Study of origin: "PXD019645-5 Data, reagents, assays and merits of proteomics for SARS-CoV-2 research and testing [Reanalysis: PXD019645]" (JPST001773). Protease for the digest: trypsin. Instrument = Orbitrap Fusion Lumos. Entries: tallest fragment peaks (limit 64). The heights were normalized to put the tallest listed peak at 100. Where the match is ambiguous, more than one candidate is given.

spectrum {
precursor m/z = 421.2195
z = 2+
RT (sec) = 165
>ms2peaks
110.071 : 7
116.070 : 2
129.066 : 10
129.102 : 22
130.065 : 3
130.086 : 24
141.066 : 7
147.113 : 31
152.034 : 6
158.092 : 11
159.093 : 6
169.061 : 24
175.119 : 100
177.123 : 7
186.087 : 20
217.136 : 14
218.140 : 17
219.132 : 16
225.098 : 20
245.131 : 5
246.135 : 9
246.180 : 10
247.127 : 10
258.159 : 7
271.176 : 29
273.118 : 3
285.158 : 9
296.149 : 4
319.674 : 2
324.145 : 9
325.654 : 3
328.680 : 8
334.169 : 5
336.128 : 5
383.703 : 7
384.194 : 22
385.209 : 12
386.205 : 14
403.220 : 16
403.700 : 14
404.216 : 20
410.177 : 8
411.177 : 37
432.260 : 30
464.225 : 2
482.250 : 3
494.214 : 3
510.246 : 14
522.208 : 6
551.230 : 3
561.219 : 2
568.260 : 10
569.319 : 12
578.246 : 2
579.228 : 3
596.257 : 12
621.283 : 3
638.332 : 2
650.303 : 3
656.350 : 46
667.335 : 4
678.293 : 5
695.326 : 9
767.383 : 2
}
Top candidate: GQSHWVK
Reliability: 99%
Other possibilities: nothing close
Molecular formula: C38H56N12O10 | Calculated monoisotopic mass: 840.4242 Da | Mass error: +0.3 ppm | Matched intensity: 49% | Bonds covered: 5 of 6 | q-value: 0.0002 | Order not fixed by the main ion series: G1-Q2
Fragment assignments: [(147.113, "y1"), (246.180, "y2"), (432.260, "y3"), (569.319, "y4"), (656.350, "y5"), (328.680, "y5²⁺"), (186.087, "b2"), (273.118, "b3"), (410.177, "b4"), (596.257, "b5"), (695.326, "b6"), (129.102, "y1-H2O"), (130.086, "y1-NH3"), (319.674, "y5-H2O²⁺"), (767.383, "y6-NH3"), (383.703, "y6-H2O²⁺"), (384.194, "y6-NH3²⁺"), (169.061, "b2-NH3"), (578.246, "b5-H2O"), (579.228, "b5-NH3"), (678.293, "b6-NH3"), (158.092, "a2"), (568.260, "a5"), (667.335, "a6"), (411.177, "SHW internal"), (510.246, "SHWV internal"), (110.071, "imm(H)"), (159.093, "imm(W)")]